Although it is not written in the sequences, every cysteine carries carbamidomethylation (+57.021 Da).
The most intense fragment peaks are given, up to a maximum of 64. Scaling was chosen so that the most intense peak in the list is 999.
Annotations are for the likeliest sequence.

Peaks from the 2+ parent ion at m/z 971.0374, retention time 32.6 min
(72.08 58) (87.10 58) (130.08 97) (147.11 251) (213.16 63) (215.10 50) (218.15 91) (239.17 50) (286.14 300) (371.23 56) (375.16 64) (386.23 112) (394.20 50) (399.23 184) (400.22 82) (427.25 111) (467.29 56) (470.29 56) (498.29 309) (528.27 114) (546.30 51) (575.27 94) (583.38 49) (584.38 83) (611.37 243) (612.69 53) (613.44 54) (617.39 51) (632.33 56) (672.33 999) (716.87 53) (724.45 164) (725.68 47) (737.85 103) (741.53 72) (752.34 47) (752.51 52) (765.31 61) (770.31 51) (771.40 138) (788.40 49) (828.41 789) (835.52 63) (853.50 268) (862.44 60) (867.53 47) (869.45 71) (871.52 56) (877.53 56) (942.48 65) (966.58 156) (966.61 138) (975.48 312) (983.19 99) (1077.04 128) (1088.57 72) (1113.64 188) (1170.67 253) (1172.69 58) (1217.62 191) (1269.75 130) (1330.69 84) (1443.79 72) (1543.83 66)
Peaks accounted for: 147.11: y1 +K | 218.15: y2 +A | 575.27: y5 +NDQ | 672.33: y6 +P | 771.40: y7 +V | 828.41: y8 +G | 975.48: y9 +F | 1088.57: y10 +L | 1217.62: y11 +E | 1330.69: y12 +I | 1443.79: y13 +I | 286.14: b3 +ADV | 399.23: b4 +I | 498.29: b5 +V | 611.37: b6 +I | 724.45: b7 +I | 853.50: b8 +E | 966.58: b9 +L | 1113.64: b10 +F | 1170.67: b11 +G | 1269.75: b12 +V | 130.08: y1-NH3 | 371.23: a4 | 583.38: a6 | 213.16: internal VI | 215.10: internal DV | 427.25: internal DVIV | 72.08: Imm-V
Rank 1: ADVIVIIELFGVPNDQAK (prob. 0.99)
Mods: none
Bonds covered: 13 of 17
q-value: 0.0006
Measured neutral mass: 1940.060 Da

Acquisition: The biological source of the sample is Equus caballus. Experimental condition: material: spermatozoa; method: reversed-phase UHPLC, positive ESI, Q-TOF, auto MS/MS, label-free. The protease used was trypsin. MS2 fragmentation method: CID.